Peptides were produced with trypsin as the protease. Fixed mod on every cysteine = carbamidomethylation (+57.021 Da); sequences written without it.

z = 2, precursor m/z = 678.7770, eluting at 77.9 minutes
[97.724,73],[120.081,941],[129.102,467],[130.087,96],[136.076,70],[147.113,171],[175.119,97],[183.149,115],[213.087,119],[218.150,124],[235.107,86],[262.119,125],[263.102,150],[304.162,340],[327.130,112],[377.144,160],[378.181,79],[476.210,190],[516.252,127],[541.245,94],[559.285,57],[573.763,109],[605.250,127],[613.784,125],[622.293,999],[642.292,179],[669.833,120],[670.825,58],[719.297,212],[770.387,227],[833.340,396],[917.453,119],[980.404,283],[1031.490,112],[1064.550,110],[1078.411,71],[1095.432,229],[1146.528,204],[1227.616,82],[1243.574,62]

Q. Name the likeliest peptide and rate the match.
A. GGFDFNNEGDER
Confidence: 99%
Competing matches: none

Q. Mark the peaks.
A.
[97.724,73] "?",[120.081,941] "imm(F)",[129.102,467] "?",[130.087,96] "?",[136.076,70] "?",[147.113,171] "?",[175.119,97] "y1",[183.149,115] "?",[213.087,119] "?",[218.150,124] "?",[235.107,86] "internal FD-CO",[262.119,125] "b3",[263.102,150] "internal FD",[304.162,340] "y2",[327.130,112] "?",[377.144,160] "b4",[378.181,79] "?",[476.210,190] "y4",[516.252,127] "?",[541.245,94] "?",[559.285,57] "?",[573.763,109] "?",[605.250,127] "y5",[613.784,125] "?",[622.293,999] "?",[642.292,179] "?",[669.833,120] "?",[670.825,58] "?",[719.297,212] "y6",[770.387,227] "?",[833.340,396] "y7",[917.453,119] "?",[980.404,283] "y8",[1031.490,112] "?",[1064.550,110] "?",[1078.411,71] "y9-NH3",[1095.432,229] "y9",[1146.528,204] "?",[1227.616,82] "?",[1243.574,62] "?"
Looks chimeric with: LPDNFKTYCAK/2 at m/z 678.83, with y1 147.113, y2 218.150, y3 378.181, y4 541.245, y5 642.292, y6 770.387, y7 917.453, y9 1146.528, y10 1243.574